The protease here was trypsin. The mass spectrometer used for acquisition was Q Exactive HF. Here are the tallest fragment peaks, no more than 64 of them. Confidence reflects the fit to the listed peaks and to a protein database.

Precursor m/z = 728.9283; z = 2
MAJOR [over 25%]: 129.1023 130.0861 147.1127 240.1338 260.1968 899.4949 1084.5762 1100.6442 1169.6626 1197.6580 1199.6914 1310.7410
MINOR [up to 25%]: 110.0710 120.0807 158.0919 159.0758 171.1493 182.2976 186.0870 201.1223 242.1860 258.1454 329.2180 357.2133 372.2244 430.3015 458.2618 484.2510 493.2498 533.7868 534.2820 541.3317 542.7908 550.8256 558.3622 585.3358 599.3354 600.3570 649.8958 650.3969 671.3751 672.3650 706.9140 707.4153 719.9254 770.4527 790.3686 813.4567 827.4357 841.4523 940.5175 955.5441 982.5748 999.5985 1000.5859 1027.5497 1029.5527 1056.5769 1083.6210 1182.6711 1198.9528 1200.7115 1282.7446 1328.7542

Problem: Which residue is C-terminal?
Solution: K, lysine.

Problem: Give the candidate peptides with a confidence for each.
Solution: GTVVTGRVEQGIIK (very strong, 99%)

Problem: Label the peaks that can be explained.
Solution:
129.1023: y1-H2O+
130.0861: y1-NH3+
147.1127: y1+
158.0919: int(QG-CO)
159.0758: b2+
186.0870: int(QG)
201.1223: int(TV)
240.1338: b3-H2O+
242.1860: y2-H2O+
258.1454: b3+
260.1968: y2+
329.2180: a4+
357.2133: b4+
430.3015: y4+
458.2618: b5+
533.7868: b11-H2O++
534.2820: b11-NH3++
541.3317: y5-NH3+
542.7908: b11++
550.8256: y10++
558.3622: y5+
599.3354: b12++
600.3570: y11++
649.8958: y12++
650.3969: y12++ 13C
671.3751: b7+
719.9254: p-H2O++
770.4527: b8+
899.4949: b9+
982.5748: y9-NH3+
999.5985: y9+
1027.5497: b10+
1056.5769: a11+
1083.6210: y10-NH3+
1084.5762: b11+
1100.6442: y10+
1169.6626: a12+
1182.6711: y11-NH3+
1197.6580: b12+
1282.7446: a13+
1310.7410: b13+

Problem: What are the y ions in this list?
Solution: y1, y2, y4, y5, y9, y10, y11 and y12.

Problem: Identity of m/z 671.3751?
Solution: At m/z 671.3751: b7+, corresponding to the first 7 residues (GTVVTGR), charge 1+.

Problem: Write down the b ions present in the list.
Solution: b2, b3, b4, b5, b7, b8, b9, b10, b11, b12 and b13.